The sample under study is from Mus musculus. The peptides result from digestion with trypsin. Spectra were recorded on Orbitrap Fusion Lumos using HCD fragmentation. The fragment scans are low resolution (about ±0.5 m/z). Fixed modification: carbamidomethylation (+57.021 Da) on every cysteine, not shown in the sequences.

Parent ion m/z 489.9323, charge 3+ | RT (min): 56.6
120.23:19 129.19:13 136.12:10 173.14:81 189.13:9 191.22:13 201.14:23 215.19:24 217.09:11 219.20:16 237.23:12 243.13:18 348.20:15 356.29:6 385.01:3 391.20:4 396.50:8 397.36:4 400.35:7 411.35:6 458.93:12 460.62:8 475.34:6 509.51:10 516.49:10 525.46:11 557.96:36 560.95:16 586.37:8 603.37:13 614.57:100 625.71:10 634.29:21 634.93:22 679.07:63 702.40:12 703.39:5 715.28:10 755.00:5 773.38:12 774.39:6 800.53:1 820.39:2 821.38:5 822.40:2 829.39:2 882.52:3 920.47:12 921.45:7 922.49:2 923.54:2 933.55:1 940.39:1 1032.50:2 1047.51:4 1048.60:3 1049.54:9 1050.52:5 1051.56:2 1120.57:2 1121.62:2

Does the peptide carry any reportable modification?
Modifications to report: none.

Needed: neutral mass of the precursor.
Evaluating 3 × (m/z − 1.00728) gives 1466.775 Da.

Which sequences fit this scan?
#1 SLFAEFAVQAEKK (0.99)

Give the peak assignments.
173.14	a2
201.14	b2
348.20	b3
391.20	a4
475.34	y4
516.49	y9-H2O++
525.46	y9++
560.95	y10++
586.37	y5-NH3
603.37	y5
634.29	y11++
702.40	y6
703.39	y6 M+1
773.38	y7
774.39	y7 M+1
920.47	y8
921.45	y8 M+1
1047.51	b10-NH3
1048.60	b10-NH3 M+1
1049.54	y9
1050.52	y9 M+1
1120.57	y10

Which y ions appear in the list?
y4, y5, y6, y7, y8, y9, y10 and y11.